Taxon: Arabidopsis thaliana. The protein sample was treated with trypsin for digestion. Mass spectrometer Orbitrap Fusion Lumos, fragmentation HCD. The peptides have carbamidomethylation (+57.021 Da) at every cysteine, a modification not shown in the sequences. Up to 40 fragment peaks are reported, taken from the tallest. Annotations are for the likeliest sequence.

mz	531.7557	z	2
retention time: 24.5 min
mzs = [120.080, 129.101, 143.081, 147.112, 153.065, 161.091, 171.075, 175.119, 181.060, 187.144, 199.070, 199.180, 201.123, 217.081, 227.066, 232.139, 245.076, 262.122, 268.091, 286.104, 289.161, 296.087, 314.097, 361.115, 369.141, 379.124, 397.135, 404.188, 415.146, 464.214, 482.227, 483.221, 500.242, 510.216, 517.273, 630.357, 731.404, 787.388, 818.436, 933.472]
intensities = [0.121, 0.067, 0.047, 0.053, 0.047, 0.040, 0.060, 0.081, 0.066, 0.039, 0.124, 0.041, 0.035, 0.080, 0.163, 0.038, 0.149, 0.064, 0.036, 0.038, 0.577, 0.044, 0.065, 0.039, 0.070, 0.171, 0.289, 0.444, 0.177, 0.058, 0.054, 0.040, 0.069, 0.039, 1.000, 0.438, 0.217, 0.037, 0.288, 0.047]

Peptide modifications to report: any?
No.

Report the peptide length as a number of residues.
Its length is 10 residues.

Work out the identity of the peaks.
y1 at 175.119 | a2 at 217.081 | b2-H2O at 227.066 | y2 at 232.139 | b2 at 245.076 | y3 at 289.161 | b3-H2O at 314.097 | y4 at 404.188 | b4-H2O at 415.146 | y5-NH3 at 500.242 | y5 at 517.273 | y6 at 630.357 | y7 at 731.404 | y8 at 818.436

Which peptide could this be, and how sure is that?
EDSTILDGGR (confident, 99%)

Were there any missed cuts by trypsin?
No.